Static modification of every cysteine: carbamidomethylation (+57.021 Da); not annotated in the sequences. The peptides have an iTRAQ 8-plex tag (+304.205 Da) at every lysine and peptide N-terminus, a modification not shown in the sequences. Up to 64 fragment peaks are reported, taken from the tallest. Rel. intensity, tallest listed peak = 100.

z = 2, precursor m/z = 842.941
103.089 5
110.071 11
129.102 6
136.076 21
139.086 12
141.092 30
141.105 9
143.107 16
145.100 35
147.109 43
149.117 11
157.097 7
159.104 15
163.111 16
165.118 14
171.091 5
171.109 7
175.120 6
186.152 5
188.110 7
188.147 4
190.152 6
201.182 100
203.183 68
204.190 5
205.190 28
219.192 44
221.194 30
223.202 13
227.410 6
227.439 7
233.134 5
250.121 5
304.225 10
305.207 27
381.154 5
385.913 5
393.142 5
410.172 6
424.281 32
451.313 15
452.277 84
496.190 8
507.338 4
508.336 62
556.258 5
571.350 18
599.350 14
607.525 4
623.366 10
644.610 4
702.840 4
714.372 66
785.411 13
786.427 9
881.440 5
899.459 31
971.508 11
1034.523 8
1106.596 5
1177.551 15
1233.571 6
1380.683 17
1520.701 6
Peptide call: FFDANYDGK (prob. 99%)
Chemical formula: C64[13C]14H113N17[15N]2O22 | Share of listed intensity explained: 37% | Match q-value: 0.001 | Neutral mass: 1683.867 Da
Assignments:
451.313 y1
508.336 y2
623.366 y3
786.427 y4
971.508 y6
452.277 b1
599.350 b2
714.372 b3
785.411 b4
899.459 b5
1177.551 b7
881.440 b5-H2O
424.281 a1
571.350 a2
393.142 internal NYD
136.076 immonium Y

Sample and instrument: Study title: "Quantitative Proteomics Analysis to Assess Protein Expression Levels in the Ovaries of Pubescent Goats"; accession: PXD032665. This sample is of Capra hircus origin. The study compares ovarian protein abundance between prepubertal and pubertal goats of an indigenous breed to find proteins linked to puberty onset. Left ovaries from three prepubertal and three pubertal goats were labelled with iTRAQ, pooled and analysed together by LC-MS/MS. Experimental condition: strain: Anhui white goat; material: ovary; itraq mix: prepubertal and pubertal ovaries. Enzymatic digestion was performed using trypsin. Acquisition instrument: Q Exactive HF.